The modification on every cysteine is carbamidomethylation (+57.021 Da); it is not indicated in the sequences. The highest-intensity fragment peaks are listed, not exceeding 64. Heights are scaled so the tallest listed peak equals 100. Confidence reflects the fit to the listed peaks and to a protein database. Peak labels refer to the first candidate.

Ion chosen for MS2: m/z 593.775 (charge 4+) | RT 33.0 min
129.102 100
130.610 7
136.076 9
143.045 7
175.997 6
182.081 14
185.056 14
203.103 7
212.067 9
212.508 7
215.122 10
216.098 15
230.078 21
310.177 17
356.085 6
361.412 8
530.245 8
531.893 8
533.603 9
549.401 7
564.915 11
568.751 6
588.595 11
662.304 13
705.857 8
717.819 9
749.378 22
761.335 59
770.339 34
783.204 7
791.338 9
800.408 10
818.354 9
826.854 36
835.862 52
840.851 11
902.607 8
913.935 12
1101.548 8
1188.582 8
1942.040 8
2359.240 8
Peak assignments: 182.081 = y1 +Y; 310.177 = y2 +K; 705.857 = y11 2+; 749.378 = y12 2+ +S; 533.603 = y13 3+ +T; 230.078 = b2 +DN; 212.067 = b2-H2O; 136.076 = immonium Y
Putative IDs:
1. DNNTTNNTSTEKNEKEEIKY | 90%
Mods: none; Molecular formula: C96H154N28O42; Explained intensity: 17%; Bonds covered: 6 of 19; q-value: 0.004; Measured neutral mass: 2371.071 Da

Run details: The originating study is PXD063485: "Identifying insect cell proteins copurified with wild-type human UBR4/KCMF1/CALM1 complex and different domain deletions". organism=Trichoplusia ni. The sample: strain: High Five cells; material: purified recombinant human UBR4/KCMF1/CALM1 complex with copurified insect proteins; extract: HisTrap affinity and size-exclusion purification. The digestion used Asp-N. The fragmentation method was HCD, and the measurements were made on Orbitrap Exploris 480.